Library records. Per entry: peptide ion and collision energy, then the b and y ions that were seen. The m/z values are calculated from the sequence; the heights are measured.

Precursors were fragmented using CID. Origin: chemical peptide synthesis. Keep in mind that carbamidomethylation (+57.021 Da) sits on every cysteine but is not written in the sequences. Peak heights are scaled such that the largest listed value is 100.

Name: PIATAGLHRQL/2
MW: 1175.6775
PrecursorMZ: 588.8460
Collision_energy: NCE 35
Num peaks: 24
211.144 11 b2
260.160 2 y2
282.181 16 b3
362.217 4 y6^2+
381.219 2 b8^2+
383.229 9 b4
397.735 5 y7^2+
416.262 33 y3
448.259 5 y8^2+
454.266 11 b5
459.269 13 b9^2+
483.778 56 y9^2+
511.287 11 b6
523.299 100 b10^2+
540.320 9 y10^2+
553.320 49 y4
624.372 5 b7
666.405 9 y5
723.426 40 y6
761.430 22 b8
794.463 24 y7
895.511 20 y8
917.532 13 b9
966.548 29 y9

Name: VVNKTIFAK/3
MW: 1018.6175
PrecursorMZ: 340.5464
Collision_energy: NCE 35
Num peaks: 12
183.113 2 y3^2+
199.144 12 b2
271.668 1 b5^2+
290.179 1 y5^2+
328.211 2 b6^2+
365.218 13 y3
411.248 100 y7^2+
441.282 2 b4
460.782 48 y8^2+
478.302 3 y4
542.330 2 b5
579.350 2 y5

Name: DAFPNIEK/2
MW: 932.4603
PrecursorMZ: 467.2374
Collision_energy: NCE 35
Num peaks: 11
187.071 15 b2
276.155 1 y2
300.671 2 y5^2+
334.140 33 b3
374.205 43 y6^2+
409.724 2 y7^2+
503.282 1 y4
600.335 100 y5
658.320 1 b6
747.404 38 y6
787.362 3 b7

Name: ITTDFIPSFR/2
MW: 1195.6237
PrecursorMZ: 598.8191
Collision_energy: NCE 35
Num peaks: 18
175.119 1 y1
215.139 6 b2
383.716 1 y6^2+
409.219 4 y3
431.214 9 b4
441.229 2 y7^2+
491.753 6 y8^2+
506.272 100 y4
542.277 10 y9^2+
578.282 15 b5
619.356 26 y5
691.366 39 b6
766.425 19 y6
788.419 2 b7
881.452 10 y7
982.499 28 y8
1022.519 3 b9
1083.547 2 y9

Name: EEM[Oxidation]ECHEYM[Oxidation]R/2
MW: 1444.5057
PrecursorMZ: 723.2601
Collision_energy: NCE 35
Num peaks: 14
456.179 18 y6^2+
485.218 55 y3
520.700 18 y7^2+
562.687 36 b8^2+
594.218 100 y8^2+
614.260 55 y4
658.739 36 y9^2+
695.201 18 b5
751.319 45 y5
832.260 18 b6
911.350 45 y6
961.303 18 b7
1040.392 18 y7
1124.366 18 b8

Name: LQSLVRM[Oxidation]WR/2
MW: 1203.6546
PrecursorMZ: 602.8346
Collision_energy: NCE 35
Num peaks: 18
175.119 46 y1
242.150 100 b2
329.182 54 b3
361.198 38 y2
438.747 31 y6^2+
442.266 15 b4
482.263 69 y7^2+
508.234 62 y3
515.779 38 b8^2+
541.334 38 b5
546.293 31 y8^2+
664.335 15 y4
697.436 69 b6
763.403 15 y5
844.471 31 b7
876.487 92 y6
963.519 23 y7
1030.550 92 b8

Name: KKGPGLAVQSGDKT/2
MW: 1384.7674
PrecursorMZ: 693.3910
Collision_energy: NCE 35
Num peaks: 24
248.160 5 y2
257.197 5 b2
314.219 1 b3
420.209 2 y4
507.241 7 y5
565.296 2 y12^2+
569.814 31 b12^2+
581.377 7 b6
629.344 43 y13^2+
633.862 100 b13^2+
635.299 8 y6
652.414 7 b7
734.368 7 y7
751.482 13 b8
805.405 7 y8
879.541 11 b9
918.489 1 y9
966.573 4 b10
975.511 2 y10
1023.595 3 b11
1072.563 8 y11
1129.585 35 y12
1138.621 25 b12
1257.680 2 y13

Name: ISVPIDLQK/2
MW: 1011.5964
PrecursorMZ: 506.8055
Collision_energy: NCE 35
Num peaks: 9
201.123 5 b2
300.192 6 b3
357.213 5 y6^2+
388.255 1 y3
406.747 21 y7^2+
616.366 1 y5
713.419 100 y6
812.488 13 y7
899.520 4 y8

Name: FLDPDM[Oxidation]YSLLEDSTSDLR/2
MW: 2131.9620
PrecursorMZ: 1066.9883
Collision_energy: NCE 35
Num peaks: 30
376.187 2 b3
403.230 1 y3
490.262 3 y4
588.266 2 b5
591.310 3 y5
678.342 14 y6
735.302 4 b6
773.359 2 y13^2+
793.369 23 y7
830.872 1 y14^2+
879.399 100 y15^2+
898.365 11 b7
922.411 32 y8
936.912 43 y16^2+
985.397 8 b8
993.454 2 y17^2+
1035.495 47 y9
1098.481 8 b9
1148.579 12 y10
1211.565 11 b10
1235.611 22 y11
1340.608 8 b11
1398.675 9 y12
1455.635 4 b12
1542.667 1 b13
1545.710 5 y13
1757.790 4 y15
1845.774 2 b16
1872.817 2 y16
1958.858 2 b17

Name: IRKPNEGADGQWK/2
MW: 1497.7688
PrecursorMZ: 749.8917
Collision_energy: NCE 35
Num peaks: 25
270.192 7 b2
333.192 14 y2
398.287 7 b3
445.704 1 y8^2+
491.259 3 b9^2+
495.340 1 b4
518.272 56 y4
519.770 13 b10^2+
583.799 19 b11^2+
609.383 3 b5
633.299 7 y5
676.839 52 b12^2+
693.350 10 y12^2+
704.336 9 y6
738.426 13 b6
761.358 8 y7
795.447 3 b7
866.484 8 b8
890.400 4 y8
981.511 100 b9
1038.533 4 b10
1101.496 17 y10
1166.591 23 b11
1229.591 7 y11
1352.671 7 b12

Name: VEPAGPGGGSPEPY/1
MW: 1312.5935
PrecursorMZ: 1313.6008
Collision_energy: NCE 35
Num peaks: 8
505.229 1 y4
665.325 2 b8
722.347 2 b9
809.379 16 b10
860.378 11 y9
917.400 18 y10
1035.474 19 b12
1085.490 100 y12

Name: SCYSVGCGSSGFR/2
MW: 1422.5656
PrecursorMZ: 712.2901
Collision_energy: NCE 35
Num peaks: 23
248.070 6 b2
322.187 2 y2
379.209 6 y3
385.666 1 y7^2+
411.133 8 b3
466.241 8 y4
498.165 10 b4
553.273 5 y5
588.759 10 y11^2+
597.234 6 b5
610.294 18 y6
654.255 3 b6
668.774 2 y12^2+
770.325 16 y7
814.286 4 b7
827.346 100 y8
871.307 2 b8
926.415 20 y9
958.339 3 b9
1013.447 29 y10
1045.371 2 b10
1176.510 21 y11
1249.461 3 b12

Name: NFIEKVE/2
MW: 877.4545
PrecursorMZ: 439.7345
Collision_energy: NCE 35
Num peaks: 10
148.060 3 y1
247.129 1 y2
262.119 41 b2
309.179 1 y5^2+
375.224 27 y3
382.713 7 y6^2+
504.266 40 y4
617.350 100 y5
632.340 1 b5
731.409 6 b6

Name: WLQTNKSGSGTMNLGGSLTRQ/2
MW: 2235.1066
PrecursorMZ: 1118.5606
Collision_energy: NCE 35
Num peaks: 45
404.225 2 y3
428.229 4 b3
517.309 4 y4
529.277 3 b4
580.788 3 b11^2+
604.341 4 y5
643.320 6 b5
661.363 14 y6
703.330 1 b13^2+
718.384 53 y7
771.415 9 b6
788.383 11 b15^2+
797.404 5 y16^2+
831.468 31 y8
854.426 8 y17^2+
858.447 14 b7
860.410 4 b17^2+
904.950 27 y18^2+
915.468 3 b8
916.952 1 b18^2+
945.511 29 y9
968.979 24 y19^2+
1002.500 8 b9
1025.521 32 y20^2+
1045.526 25 b20^2+
1059.522 11 b10
1076.552 18 y10
1160.569 5 b11
1177.599 11 y11
1234.621 24 y12
1291.610 6 b12
1321.653 19 y13
1378.674 58 y14
1405.653 11 b13
1465.706 100 y15
1518.737 13 b14
1575.758 5 b15
1593.801 19 y16
1632.780 3 b16
1707.844 11 y17
1719.812 3 b17
1808.892 11 y18
1832.896 3 b18
1933.944 2 b19
1936.951 4 y19